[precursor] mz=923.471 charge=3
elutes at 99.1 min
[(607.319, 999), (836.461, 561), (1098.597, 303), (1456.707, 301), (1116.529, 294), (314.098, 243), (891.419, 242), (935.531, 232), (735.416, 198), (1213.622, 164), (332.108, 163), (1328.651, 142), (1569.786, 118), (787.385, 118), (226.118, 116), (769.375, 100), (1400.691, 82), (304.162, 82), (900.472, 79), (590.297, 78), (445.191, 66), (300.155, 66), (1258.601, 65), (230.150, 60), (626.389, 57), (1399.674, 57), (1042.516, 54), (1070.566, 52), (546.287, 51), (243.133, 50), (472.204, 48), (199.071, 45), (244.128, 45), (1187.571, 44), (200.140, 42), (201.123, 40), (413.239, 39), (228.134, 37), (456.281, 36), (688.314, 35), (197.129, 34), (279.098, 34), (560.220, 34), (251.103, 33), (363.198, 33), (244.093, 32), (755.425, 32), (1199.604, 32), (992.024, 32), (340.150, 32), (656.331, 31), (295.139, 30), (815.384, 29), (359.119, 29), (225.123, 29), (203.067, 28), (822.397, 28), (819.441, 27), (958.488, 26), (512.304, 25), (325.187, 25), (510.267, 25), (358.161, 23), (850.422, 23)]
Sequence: DSEIDKVLGLELGADDYVTKPFSTR
How sure: 0.99
Not ruled out: none
Chemical formula: C122H194N30O43; Matched intensity: 76%; Backbone bonds with an ion: 20 of 24; Protein match: Transcriptional regulatory protein WalR (yycF, A0A0B6A8Q3); Protein positions: 83-107; Order taken from the database: D1-S2, G9-L10, S23-R25
Peak annotations: y3 (363.198); y4 (510.267); y5 (607.319); y5 2+ (304.162); y6 (735.416); y7 (836.461); y8 (935.531); y9 (1098.597); y10 (1213.622); y11 (1328.651); y12 (1399.674); y13 (1456.707); y14 (1569.786); b2 (203.067); b3 (332.108); b4 (445.191); b5 (560.220); b6 (688.314); b7 (787.385); b8 (900.472); b10 (1070.566); b11 (1199.604); y5-NH3 (590.297); y7-NH3 (819.441); b3-H2O (314.098); b7-H2O (769.375); int(VT) (201.123); int(EI-H2O) (225.123); int(TK) (230.150); int(EI) (243.133); int(GAD) (244.093); int(DK) (244.128); int(DY-CO) (251.103); int(DY) (279.098); int(GLE) (300.155); int(EID-H2O) (340.150); int(EID) (358.161); int(GADD) (359.119); int(LGLE) (413.239); int(IDKV) (456.281)

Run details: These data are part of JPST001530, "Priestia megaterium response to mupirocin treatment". Sample: Priestia megaterium NBRC 15308 = ATCC 14581. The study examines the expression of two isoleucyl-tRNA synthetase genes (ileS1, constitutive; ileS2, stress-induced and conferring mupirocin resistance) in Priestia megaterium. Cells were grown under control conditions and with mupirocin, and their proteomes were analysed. Recorded for this sample: strain: NBRC 15308 (ATCC 14581). Digested with trypsin. The instrument used was Q Exactive.